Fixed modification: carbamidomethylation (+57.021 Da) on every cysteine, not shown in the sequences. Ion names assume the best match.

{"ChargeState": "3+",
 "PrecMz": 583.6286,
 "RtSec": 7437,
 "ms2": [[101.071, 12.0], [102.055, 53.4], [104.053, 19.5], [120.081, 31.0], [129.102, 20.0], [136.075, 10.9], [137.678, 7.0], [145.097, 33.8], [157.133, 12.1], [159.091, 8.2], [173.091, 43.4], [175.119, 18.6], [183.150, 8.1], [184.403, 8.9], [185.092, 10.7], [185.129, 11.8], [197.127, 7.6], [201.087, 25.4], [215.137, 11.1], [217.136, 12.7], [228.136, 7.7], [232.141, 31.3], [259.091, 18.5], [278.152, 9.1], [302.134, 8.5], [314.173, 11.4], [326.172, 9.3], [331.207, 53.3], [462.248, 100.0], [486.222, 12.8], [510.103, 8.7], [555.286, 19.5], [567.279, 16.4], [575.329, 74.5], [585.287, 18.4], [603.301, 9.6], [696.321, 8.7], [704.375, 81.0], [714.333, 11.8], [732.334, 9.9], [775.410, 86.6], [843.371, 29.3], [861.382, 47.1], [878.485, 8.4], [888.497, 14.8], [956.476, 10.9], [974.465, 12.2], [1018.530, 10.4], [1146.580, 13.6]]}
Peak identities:
ion	m/z
y4	462.248
y7	775.410
y6	704.375
y5	575.329
imm E	102.055
y3	331.207
b8	861.382
b2	173.091
a2	145.097
y2	232.141
b8-H2O	843.371
AE internal	201.087
imm M	104.053
y1	175.119
EE internal	259.091
b6-H2O	585.287
y8	888.497
y10	1146.580
b5-H2O	486.222
b9	974.465
LA-CO internal	157.133
b7-H2O	714.333
LA internal	185.129
ELA internal	314.173
b7	732.334
b6	603.301
b3	302.134
Likeliest peptide: TAETTVEELAELMVGR
P(correct): 99%
Calculated mass: 1747.8662 Da | Bonds covered: 12 of 15 | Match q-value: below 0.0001 | Measured neutral mass: 1747.864 Da | Order not shown by the fragments: T1-A2, T4-V6

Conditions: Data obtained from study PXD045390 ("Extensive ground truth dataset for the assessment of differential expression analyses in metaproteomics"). Peptides were generated by digestion with trypsin. The instrument was Orbitrap Exploris 480, and the fragmentation method was HCD.